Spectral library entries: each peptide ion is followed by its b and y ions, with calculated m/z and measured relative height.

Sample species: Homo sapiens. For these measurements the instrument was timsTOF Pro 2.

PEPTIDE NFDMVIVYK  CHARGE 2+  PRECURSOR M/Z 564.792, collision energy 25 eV
262.119  683 [b2];
377.146  585 [b3];
409.245  999 [y3];
508.186  714 [b4];
522.329  575 [y4];
621.397  590 [y5];
720.339  735 [b6];
752.438  440 [y6];
867.464  362 [y7];
1014.533  191 [y8]

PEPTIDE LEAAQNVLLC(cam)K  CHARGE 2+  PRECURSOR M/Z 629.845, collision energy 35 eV
243.134  650 [b2];
307.143  441 [y2];
314.171  729 [b3];
420.228  662 [y3];
533.312  791 [y4];
627.310  355 [b6];
632.380  576 [y5];
726.378  257 [b7];
746.423  748 [y6];
874.482  999 [y7];
945.519  613 [y8];
1016.556  895 [y9];
1145.598  380 [y10]

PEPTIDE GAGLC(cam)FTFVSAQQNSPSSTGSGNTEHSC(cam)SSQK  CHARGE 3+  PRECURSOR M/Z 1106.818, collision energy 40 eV
459.202  999 [b5];
707.318  775 [b7];
953.455  619 [b9];
1183.499  984 [y23++];
1306.568  686 [y25++];
1566.645  403 [y15]

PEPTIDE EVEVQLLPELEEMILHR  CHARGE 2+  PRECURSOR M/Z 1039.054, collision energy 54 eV
358.161  783 [b3];
425.262  530 [y3];
457.229  592 [b4];
538.346  299 [y4];
585.288  999 [b5];
698.372  314 [b6];
798.429  463 [y6];
811.456  515 [b7];
927.472  407 [y7];
1169.598  314 [y9];
1266.651  669 [y10];
1379.735  448 [y11];
1492.819  700 [y12]

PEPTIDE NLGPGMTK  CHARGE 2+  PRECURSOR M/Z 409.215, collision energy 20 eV
248.160  292 [y2];
436.222  151 [y4];
533.275  205 [y5];
570.270  165 [b6];
590.297  999 [y6];
703.381  142 [y7]

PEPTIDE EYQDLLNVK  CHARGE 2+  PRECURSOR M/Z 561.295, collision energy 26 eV
246.181  171 [y2];
293.113  357 [b2];
360.224  449 [y3];
421.172  143 [b3];
473.308  721 [y4];
536.199  143 [b4];
586.392  395 [y5];
649.283  143 [b5];
701.419  999 [y6];
762.367  220 [b6];
829.478  820 [y7];
876.410  138 [b7];
992.541  144 [y8]

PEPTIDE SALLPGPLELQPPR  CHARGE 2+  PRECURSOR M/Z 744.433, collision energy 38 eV
272.160  632 [b3];
272.172  331 [y2];
369.224  559 [y3];
385.245  548 [b4];
497.283  800 [y4];
610.367  921 [y5];
739.410  409 [y6];
749.456  415 [b8];
852.494  704 [y7];
949.547  488 [y8];
991.582  349 [b10];
1006.568  999 [y9];
1103.621  813 [y10];
1216.694  421 [b12];
1216.705  289 [y11]

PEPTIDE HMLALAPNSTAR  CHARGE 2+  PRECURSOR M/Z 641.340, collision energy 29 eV
269.107  999 [b2];
382.191  765 [b3];
453.228  907 [b4];
829.453  309 [y8];
900.490  560 [y9];
1013.574  577 [y10];
1107.562  355 [b11]

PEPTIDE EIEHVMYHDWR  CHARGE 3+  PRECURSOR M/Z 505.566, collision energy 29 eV
243.134  165 [b2];
307.146  407 [y4++];
361.198  999 [y2];
372.177  248 [b3];
388.677  419 [y5++];
454.198  644 [y6++];
476.225  541 [y3];
503.732  354 [y7++];
509.235  321 [b4];
520.237  25 [b8++];
572.261  505 [y8++];
577.750  371 [b9++];
608.304  262 [b5];
613.284  843 [y4];
636.783  430 [y9++];
693.325  173 [y10++];
739.344  262 [b6];
776.347  368 [y5];
902.408  212 [b7];
907.388  918 [y6];
1006.456  477 [y7]